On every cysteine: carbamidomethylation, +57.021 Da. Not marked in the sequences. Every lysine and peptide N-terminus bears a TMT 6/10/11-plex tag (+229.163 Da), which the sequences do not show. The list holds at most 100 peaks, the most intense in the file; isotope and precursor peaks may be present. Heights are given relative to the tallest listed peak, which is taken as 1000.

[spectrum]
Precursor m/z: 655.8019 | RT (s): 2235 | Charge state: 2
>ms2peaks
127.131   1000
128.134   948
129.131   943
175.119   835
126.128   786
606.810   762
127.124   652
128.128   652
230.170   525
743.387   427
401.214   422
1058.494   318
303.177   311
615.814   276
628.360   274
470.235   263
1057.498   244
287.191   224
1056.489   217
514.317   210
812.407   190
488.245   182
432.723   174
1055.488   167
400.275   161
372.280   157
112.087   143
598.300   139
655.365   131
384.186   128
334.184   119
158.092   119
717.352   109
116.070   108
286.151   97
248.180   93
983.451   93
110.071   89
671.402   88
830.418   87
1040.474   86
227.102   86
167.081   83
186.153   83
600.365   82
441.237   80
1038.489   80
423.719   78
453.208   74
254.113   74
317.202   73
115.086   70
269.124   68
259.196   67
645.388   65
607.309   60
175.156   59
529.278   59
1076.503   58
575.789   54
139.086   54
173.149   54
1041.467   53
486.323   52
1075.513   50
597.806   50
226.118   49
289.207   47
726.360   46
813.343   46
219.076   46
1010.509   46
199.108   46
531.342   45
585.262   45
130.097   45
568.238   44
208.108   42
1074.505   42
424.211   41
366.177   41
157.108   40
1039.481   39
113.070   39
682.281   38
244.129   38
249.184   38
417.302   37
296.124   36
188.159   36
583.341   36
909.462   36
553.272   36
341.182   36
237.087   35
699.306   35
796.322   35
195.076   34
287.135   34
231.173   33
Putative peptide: GLNNDS(ph)PER
Match confidence: 0.99
Mods: phosphorylation on S6; Chemical formula: C47[13C]4H85N15[15N]O22P; Calculated monoisotopic mass: 1309.5866 Da; Precursor mass error: +2.0 ppm; Matched intensity: 67%; Bonds covered: 7 of 8; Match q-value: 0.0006; Organism: Homo sapiens; Residues whose order the peaks leave open: P7-E8
Fragment annotation:
mz,ion
127.131,reporter ion
128.134,reporter ion
129.131,reporter ion
175.119,y1
126.128,reporter ion
606.810,precursor-H3PO4++
127.124,reporter ion
128.128,reporter ion
230.170,tag ion
743.387,b5
401.214,y3
628.360,b4
470.235,y4-H3PO4
287.191,b1
514.317,b3
812.407,b6-H3PO4
400.275,b2
372.280,a2
112.087,immonium R-NH3
384.186,y3-NH3
158.092,y1-NH3
286.151,y2-H2O
227.102,PE internal
600.365,a4
259.196,a1
607.309,precursor-H3PO4++ isotope
486.323,a3
726.360,b5-NH3
813.343,y7-H3PO4
199.108,PE-CO internal
585.262,y5-H3PO4
157.108,y1-H2O
909.462,b7-H3PO4
699.306,y6-H3PO4
287.135,y2-NH3
231.173,tag ion isotope

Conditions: Species of origin: Homo sapiens. Proteolysis was carried out with trypsin. Acquired on Q Exactive.